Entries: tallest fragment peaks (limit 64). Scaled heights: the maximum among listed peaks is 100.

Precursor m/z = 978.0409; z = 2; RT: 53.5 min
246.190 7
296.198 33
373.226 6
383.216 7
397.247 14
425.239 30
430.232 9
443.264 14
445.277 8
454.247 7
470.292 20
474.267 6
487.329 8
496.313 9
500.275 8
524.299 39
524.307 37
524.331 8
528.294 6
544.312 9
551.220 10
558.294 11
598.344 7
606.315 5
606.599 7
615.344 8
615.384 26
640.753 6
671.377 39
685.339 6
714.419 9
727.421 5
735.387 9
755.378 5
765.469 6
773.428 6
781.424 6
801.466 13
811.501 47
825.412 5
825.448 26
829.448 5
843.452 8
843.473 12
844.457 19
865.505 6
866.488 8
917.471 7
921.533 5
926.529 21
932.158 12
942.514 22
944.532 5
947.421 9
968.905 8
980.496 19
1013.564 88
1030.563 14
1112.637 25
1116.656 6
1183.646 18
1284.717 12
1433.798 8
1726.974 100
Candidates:
1. DIPVVFTAVSDPVGAQLVK (90%)
Formula: C90H147N21O27 | Intensity explained: 57% | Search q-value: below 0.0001 | From protein: ABC transporter, periplasmic substrate-binding protein, hypothetical (BruAb1_2028, Q57AK5) | Organism: Brucella abortus | Measured neutral mass: 1954.067 Da | Order not fixed by the main ion series: D1-I2, P3-V4, T7-A8, P12-V13, G14-A15, Q16-K19
Annotated peaks: 1726.974: y17; 1013.564: y10; 811.501: y8; 671.377: b6; 524.307: b5; 296.198: PVV internal; 425.239: b4; 615.384: y6; 825.448: b8-H2O; 1112.637: y11; 926.529: y9; 470.292: y4-NH3; 443.264: PVVF internal; 397.247: a4; 1284.717: y13; 496.313: a5; 544.312: PVVFT internal; 487.329: y4; 843.452: b8

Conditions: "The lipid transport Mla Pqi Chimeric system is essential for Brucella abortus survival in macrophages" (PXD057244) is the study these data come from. The sample comes from Brucella abortus. The sample: material: cell lysate; extract: Strep-tag affinity pull-down of MpcA (MagStrep XT beads). The enzyme used for digestion was trypsin. The data come from timsTOF Pro.